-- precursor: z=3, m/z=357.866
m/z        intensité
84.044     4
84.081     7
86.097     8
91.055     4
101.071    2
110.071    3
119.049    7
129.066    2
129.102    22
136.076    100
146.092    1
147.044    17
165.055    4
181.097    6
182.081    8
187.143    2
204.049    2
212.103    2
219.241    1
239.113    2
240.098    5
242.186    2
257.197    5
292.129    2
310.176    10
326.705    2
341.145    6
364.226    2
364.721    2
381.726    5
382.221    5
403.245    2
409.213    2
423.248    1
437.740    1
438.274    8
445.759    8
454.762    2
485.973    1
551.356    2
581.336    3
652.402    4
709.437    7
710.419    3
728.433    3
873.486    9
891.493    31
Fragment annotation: imm(Q-NH3) 84.044; imm(K-NH3) 84.081; imm(L/I) 86.097; imm(Q) 101.071; imm(Y) 136.076; y1 182.081; int(IK) 242.186; int(KK) 257.197; b2 292.129; y2 310.176; y5++ 326.705; y6-H2O++ 381.726; y6-NH3++ 382.221; y3 438.274; b7++ 445.759; y7++ 454.762; y4 551.356; y5 652.402; b7-NH3 873.486; y7-NH3 891.493
Assignment: YQQTIKKY, very high, 99%
Elemental formula: C50H78N12O14
Calculated mass: 1070.5760 Da
Explained intensity: 66%
Backbone bonds with an ion: 7 of 7

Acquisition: Species of origin: Homo sapiens. Sample conditions: extract: MHC class I immunoprecipitated peptides. The spectra come from peptides that were not subjected to protease digestion. Spectrometer: orbitrap.